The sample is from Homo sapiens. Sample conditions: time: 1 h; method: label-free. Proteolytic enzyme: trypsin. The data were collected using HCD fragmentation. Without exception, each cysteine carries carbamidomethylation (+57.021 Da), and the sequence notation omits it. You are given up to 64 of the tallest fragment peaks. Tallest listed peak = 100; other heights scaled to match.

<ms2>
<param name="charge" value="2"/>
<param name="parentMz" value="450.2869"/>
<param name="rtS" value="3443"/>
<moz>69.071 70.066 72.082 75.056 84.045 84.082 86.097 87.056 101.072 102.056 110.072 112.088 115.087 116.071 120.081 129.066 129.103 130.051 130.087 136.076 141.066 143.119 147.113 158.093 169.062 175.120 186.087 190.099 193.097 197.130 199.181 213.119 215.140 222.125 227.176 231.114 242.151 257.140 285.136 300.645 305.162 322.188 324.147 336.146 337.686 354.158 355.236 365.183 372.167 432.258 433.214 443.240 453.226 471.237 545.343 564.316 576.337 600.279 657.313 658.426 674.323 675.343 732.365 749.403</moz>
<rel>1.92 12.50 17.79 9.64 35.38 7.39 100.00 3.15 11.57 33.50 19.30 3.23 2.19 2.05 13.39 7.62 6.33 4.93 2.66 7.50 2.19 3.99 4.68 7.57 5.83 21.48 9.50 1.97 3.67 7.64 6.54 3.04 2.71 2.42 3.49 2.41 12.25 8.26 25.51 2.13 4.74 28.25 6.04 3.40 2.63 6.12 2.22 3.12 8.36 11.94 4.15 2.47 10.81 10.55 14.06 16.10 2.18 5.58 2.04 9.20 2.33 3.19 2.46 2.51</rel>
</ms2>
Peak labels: imm L/I 86.097 | y1 175.120 | imm V 72.082 | y5 545.343 | b3 242.151 | y4 432.258 | a2 101.072 | y6 658.426 | b2 129.066 | y1-NH3 158.093 | imm R-NH3 112.088 | b4 355.236
Interpretation: GAILLSVAR
Conf.: 98%
Formula: C40H74N12O11; Bonds covered: 5 of 8; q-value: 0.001; Organism: Homo sapiens; Precursor neutral mass: 898.559 Da; Order taken from the database: G1-A2, S6-A8
Probable co-eluting peptide: HFSVEGQLEFR (3+, m/z 450.23): b2 285.136 | y2 322.188 | b3 372.167 | b4 471.237 | y4 564.316 | b5 600.279